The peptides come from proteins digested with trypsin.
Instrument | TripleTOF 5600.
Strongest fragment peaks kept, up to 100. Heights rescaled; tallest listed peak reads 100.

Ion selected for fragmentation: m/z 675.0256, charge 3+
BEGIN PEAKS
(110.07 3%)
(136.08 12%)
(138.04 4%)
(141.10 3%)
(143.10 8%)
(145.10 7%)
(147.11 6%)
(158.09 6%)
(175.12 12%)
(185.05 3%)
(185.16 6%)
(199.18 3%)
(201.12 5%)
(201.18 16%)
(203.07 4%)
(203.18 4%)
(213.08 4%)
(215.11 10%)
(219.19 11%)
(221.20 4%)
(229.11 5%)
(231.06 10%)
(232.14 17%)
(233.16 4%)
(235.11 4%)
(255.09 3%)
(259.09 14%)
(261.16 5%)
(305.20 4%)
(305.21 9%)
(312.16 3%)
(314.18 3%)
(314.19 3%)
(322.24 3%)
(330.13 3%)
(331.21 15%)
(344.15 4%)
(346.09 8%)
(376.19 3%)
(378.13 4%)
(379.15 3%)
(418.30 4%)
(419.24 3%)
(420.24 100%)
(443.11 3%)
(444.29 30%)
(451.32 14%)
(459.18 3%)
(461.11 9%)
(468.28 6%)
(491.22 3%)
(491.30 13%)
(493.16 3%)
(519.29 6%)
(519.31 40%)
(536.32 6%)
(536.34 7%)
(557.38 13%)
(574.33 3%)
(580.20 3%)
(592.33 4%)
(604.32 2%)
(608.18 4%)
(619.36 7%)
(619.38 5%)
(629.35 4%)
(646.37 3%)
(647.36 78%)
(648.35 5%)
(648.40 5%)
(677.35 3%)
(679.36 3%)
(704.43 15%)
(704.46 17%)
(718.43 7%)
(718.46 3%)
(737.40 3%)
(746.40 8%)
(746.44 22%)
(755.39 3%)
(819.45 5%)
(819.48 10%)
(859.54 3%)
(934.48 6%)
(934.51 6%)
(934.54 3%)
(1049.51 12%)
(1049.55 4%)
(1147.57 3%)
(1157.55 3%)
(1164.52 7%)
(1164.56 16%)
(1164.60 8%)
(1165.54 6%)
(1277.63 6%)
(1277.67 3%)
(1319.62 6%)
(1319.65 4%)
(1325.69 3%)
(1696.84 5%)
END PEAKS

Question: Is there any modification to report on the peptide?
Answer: Yes. On the peptide: an iTRAQ 8-plex tag on the N-terminus.

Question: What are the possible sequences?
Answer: (itraq8)-DVQVLDDDDFILVGR, probability 0.99

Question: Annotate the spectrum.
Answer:
mz,ion
158.09,y1-NH3
175.12,y1
203.07,internal DD-CO
215.11,y2-NH3
231.06,internal DD
232.14,y2
233.16,internal FI-CO
261.16,internal FI
331.21,y3
346.09,internal DDD
376.19,internal DFI
378.13,internal DDF
420.24,b1
444.29,y4
461.11,internal DDDD
491.30,a2
519.31,b2
557.38,y5
619.36,a3
629.35,b3-H2O
647.36,b3
746.44,b4
819.48,y7
934.51,y8
1049.51,y9
1164.56,y10
1277.63,y11
1319.62,b9